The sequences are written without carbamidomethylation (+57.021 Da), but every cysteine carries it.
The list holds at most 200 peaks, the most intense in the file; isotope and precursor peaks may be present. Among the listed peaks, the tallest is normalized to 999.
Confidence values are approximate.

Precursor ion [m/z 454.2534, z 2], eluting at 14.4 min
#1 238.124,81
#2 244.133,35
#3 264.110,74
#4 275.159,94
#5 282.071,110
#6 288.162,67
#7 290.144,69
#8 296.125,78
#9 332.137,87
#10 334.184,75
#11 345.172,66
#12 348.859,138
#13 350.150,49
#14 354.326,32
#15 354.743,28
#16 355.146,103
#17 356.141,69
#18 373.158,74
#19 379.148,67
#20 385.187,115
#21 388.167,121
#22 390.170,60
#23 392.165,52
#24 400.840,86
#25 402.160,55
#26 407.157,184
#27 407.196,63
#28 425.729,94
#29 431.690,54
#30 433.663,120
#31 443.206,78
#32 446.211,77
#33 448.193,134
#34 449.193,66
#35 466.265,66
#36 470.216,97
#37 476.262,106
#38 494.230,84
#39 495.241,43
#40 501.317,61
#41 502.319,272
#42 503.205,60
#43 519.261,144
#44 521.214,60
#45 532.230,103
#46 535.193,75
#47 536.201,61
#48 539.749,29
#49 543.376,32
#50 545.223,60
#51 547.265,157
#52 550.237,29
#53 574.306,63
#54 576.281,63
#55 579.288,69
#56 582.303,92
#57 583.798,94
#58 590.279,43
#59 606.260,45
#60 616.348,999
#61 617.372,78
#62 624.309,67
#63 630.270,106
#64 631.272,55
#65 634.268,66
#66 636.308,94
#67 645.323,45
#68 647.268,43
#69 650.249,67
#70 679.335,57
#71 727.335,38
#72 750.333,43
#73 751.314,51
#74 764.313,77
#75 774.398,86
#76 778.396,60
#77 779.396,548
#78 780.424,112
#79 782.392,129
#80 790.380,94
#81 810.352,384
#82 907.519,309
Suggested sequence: KYDQVVR
Estimated probability: 0.85
Other possibilities: -
Elemental formula: C40H66N12O12
Mass error: -0.1 ppm
Share of listed intensity explained: 23%
Bonds covered: 3 of 6
Protein match: Cation/multidrug efflux pump acrB5 (acrB5, A0A0H3CCP7)
Location: 106-112
Taxon: Caulobacter vibrioides
Measured neutral mass: 906.492 Da
Order not shown by the fragments: Q4-R7
Fragment assignments: 501.32 = y4; 616.35 = y5 +D; 779.40 = y6 +Y; 407.20 = b3 +KYD; 390.17 = b3-NH3; 407.16 = YDQ internal

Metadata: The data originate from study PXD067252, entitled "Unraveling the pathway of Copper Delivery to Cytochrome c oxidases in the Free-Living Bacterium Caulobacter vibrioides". Species: Caulobacter vibrioides NA1000. Recorded for this sample: strain: NA1000; material: whole cells. Protease used: trypsin. Analysis was carried out on timsTOF Pro.